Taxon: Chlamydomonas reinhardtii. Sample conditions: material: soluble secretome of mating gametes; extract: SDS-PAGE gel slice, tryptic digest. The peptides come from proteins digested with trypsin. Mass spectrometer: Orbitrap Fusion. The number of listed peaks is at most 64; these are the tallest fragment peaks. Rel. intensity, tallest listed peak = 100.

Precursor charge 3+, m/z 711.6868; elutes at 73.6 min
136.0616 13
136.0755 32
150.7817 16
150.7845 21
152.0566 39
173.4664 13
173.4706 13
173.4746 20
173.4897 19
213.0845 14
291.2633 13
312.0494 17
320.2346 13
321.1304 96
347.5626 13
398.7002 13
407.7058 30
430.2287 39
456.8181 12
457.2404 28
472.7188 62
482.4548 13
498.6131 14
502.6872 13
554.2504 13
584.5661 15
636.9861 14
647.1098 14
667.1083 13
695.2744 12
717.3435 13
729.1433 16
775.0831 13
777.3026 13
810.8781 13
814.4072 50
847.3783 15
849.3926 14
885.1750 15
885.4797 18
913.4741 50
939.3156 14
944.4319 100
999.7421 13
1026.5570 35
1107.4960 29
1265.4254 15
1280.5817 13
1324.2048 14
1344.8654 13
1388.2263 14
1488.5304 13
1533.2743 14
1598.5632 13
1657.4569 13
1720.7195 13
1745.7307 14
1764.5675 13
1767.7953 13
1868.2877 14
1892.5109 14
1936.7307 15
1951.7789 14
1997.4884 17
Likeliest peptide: ERAEGISAVLYPNDSTPEGK (fairly high)
Modifications: none | Calculated mass: 2132.0386 Da | Mass error: -0.0 ppm | Intensity explained: 39% | Backbone bonds with an ion: 6 of 19 | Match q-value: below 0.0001 | Protein's organism: Chlamydomonas reinhardtii | Measured neutral mass: 2132.039 Da | Order not fixed by the main ion series: E1-A8, N13-T16, P17-K20
Ions assigned: 944.4319: y9; 472.7188: y9^2; 814.4072: b8; 913.4741: b9; 430.2287: y4; 1026.5570: b10; 136.0755: imm(Y); 407.7058: b8^2; 1107.4960: y10; 457.2404: b9^2; 885.4797: a9; 847.3783: y8; 554.2504: y10^2; 398.7002: b8-H2O^2